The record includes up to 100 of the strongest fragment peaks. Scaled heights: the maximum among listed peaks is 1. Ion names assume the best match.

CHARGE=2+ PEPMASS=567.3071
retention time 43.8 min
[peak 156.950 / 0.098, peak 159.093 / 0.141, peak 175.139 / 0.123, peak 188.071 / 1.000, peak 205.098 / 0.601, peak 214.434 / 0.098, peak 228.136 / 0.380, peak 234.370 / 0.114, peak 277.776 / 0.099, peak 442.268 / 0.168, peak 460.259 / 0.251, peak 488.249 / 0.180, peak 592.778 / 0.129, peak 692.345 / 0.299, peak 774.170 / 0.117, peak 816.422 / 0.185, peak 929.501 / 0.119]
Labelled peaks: 205.098 -> y_1, 692.345 -> y_6, 228.136 -> b_2, 442.268 -> b_4, 816.422 -> b_8, 929.501 -> b_9, 488.249 -> int. PGYGL, 159.093 -> Imm-W
Possible peptides:
#1 VQITPGYGLW - 85%
Modified residues: none | Chemical formula: C55H80N12O14 | Mass error: +7.0 ppm | Intensity explained: 51% | Bonds covered: 4 of 9 | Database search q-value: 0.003 | Protein match: Phenylacetate-coenzyme A ligase (SAMN02745219_00225, A0A1M6APC6) | Location: 132-141 | Cleavage: one end was not made by the enzyme | Residues the ladder does not order: V1-Q2, I3-T4, P5-G8

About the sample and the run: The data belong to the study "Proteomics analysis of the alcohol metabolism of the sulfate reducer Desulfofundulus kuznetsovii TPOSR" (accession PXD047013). organism=Desulfofundulus sp. TPOSR. Conditions of this sample: strain: TPOSR (DSM 110707); genome: GCF_011393055.1; material: cells; time: mid-exponential phase. Digestion of the proteins employed trypsin. Fragmentation by HCD; spectra measured on Orbitrap Exploris 480.